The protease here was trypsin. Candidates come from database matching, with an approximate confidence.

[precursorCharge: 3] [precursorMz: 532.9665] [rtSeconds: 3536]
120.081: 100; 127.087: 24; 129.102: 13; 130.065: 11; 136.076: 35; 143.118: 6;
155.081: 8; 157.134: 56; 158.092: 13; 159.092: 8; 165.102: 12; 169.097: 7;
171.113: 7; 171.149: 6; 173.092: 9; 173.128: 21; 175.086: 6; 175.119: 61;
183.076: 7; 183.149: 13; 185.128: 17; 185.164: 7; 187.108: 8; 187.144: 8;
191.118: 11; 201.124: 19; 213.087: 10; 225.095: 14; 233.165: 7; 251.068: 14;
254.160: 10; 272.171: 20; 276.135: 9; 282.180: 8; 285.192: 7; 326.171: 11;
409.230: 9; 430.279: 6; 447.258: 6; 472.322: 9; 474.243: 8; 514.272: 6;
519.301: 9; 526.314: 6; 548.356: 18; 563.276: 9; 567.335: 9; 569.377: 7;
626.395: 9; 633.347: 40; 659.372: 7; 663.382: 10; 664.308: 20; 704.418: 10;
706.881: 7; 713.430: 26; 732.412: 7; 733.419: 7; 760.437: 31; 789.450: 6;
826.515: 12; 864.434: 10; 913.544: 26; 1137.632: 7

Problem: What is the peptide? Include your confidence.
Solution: ALFQSHSISGPALLR
Conf.: very strong

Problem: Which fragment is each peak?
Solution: {"y1": 175.119, "y4": 472.322, "y5": 569.377, "y5(2+)": 285.192, "y6": 626.395, "y7": 713.430, "y8": 826.515, "y9": 913.544, "y11": 1137.632, "y12(2+)": 633.347, "y13(2+)": 706.881, "b2": 185.128, "y1-17": 158.092, "a2": 157.134, "internal GP-28": 127.087, "internal GP": 155.081, "internal PA": 169.097, "internal SI-28": 173.128, "internal SI": 201.124, "internal FQ": 276.135, "internal PAL": 282.180, "immonium F": 120.081}

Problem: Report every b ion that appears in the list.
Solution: b2.

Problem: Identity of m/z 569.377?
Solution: Identity of m/z 569.377: y5 - the last 5 residues (PALLR), charge 1+.

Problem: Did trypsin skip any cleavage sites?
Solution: There are none.